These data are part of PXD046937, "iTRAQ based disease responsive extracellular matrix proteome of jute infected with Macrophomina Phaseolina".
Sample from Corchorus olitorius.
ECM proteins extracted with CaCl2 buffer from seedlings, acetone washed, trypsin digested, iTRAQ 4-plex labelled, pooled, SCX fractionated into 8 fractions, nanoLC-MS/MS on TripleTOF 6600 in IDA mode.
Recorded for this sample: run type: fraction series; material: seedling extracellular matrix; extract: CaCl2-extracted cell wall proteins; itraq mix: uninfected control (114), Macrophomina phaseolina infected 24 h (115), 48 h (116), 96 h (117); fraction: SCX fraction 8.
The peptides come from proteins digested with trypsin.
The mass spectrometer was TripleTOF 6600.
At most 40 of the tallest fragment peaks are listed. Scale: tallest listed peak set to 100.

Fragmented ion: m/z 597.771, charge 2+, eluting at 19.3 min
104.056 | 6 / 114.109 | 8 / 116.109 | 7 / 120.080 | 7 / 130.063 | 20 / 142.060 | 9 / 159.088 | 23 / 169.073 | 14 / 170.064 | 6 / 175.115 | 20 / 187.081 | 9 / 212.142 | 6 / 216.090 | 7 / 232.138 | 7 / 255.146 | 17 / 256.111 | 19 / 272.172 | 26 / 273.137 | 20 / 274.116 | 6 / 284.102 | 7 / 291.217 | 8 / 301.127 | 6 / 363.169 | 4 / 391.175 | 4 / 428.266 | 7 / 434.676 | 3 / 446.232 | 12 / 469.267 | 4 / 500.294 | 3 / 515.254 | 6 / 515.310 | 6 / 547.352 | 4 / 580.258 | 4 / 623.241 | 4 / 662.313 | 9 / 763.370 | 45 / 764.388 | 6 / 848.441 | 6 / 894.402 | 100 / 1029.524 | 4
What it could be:
  NWMTFNEPR (0.99)
Modifications: none
Elemental formula: C53H75N15O15S
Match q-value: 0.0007
From protein: Glycoside hydrolase, family 1 (COLO4_22315, A0A1R3IMX0)
Species: Corchorus olitorius
Precursor neutral mass: 1193.527 Da
Fragment annotation: 104.056 imm. M, 120.080 imm. F, 159.088 imm. W, 175.115 y1, 255.146 y2-17, 272.172 y2, 273.137 a2, 284.102 b2-17, 301.127 b2, 363.169 int TFN, 515.254 y4, 662.313 y5, 763.370 y6, 894.402 y7